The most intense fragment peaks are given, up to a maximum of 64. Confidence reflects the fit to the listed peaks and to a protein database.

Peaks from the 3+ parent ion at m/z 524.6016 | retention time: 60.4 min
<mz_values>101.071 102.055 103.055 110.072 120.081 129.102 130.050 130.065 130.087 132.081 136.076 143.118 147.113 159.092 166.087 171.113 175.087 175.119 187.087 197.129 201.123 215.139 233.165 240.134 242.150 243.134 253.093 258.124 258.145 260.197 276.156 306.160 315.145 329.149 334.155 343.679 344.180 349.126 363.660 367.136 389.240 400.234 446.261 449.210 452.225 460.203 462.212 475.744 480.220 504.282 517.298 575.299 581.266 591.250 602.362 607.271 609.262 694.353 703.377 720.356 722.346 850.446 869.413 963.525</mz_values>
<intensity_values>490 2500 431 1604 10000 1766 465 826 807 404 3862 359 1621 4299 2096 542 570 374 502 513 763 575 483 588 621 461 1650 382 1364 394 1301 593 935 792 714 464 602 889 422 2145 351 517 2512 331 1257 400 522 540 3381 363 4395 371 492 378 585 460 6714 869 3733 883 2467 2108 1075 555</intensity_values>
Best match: HDNIEIFWAGIEK - very high
PTMs: none
Chemical formula: C73H106N18O21
Theoretical neutral mass: 1570.7780 Da
Intensity explained: 78%
Source protein: Alanine--glyoxylate aminotransferase (LOC116300507, A0A6P8I9I0)
Ions assigned: 147.11 (y1), 276.16 (y2), 389.24 (y3), 446.26 (y4), 517.30 (y5), 703.38 (y6), 850.45 (y7), 963.53 (y8), 253.09 (b2), 367.14 (b3), 480.22 (b4), 609.26 (b5), 722.35 (b6), 869.41 (b7), 129.10 (y1-H2O), 130.09 (y1-NH3), 258.15 (y2-H2O), 343.68 (y6-NH3²⁺), 349.13 (b3-H2O), 462.21 (b4-H2O), 591.25 (b5-H2O), 452.23 (a4), 581.27 (a5), 694.35 (a6), 143.12 (internal GI-CO), 171.11 (internal GI), 215.14 (internal IE-CO), 242.15 (internal AGI), 243.13 (internal IE), 258.12 (internal WA), 306.16 (internal FW-CO), 315.15 (internal WAG), 334.16 (internal FW), 102.06 (imm(E)), 110.07 (imm(H)), 120.08 (imm(F)), 159.09 (imm(W))

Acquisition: Biological source: Actinia fragacea. Conditions of this sample: extract: SDT buffer protein extract, trypsin digest. The digestion used trypsin. Peptides were fragmented with HCD and the spectra were recorded on Q Exactive HF.